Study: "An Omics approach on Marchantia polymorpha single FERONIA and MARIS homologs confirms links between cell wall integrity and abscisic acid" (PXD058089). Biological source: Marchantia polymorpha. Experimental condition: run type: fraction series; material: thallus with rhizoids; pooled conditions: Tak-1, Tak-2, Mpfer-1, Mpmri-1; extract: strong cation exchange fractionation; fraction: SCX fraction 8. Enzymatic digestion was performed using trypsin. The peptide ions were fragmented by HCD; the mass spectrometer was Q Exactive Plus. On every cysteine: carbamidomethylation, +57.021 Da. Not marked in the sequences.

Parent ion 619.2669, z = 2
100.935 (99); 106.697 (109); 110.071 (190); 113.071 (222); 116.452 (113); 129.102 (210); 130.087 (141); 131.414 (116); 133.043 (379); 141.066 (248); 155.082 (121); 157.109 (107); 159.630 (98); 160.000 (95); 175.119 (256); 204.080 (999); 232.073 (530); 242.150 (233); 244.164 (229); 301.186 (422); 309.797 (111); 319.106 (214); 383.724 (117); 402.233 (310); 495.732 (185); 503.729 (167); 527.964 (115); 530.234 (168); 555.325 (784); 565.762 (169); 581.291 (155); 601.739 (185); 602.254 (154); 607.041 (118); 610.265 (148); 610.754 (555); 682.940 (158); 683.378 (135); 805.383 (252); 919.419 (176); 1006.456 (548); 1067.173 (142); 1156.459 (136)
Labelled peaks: 244.164 -> y2; 301.186 -> y3; 402.233 -> y4; 805.383 -> y7; 919.419 -> y8; 1006.456 -> y9; 503.729 -> y9^2+; 232.073 -> b2; 319.106 -> b3; 129.102 -> y1-H2O; 130.087 -> y1-NH3; 133.043 -> a1; 204.080 -> a2; 610.265 -> precursor-H2O^2+; 610.754 -> precursor-NH3^2+; 155.082 -> internal-GP; 110.071 -> imm. H
Sequences that fit: {"CASNSH(+15.99)YTGPK": "45%"}
Measured neutral mass: 1236.519 Da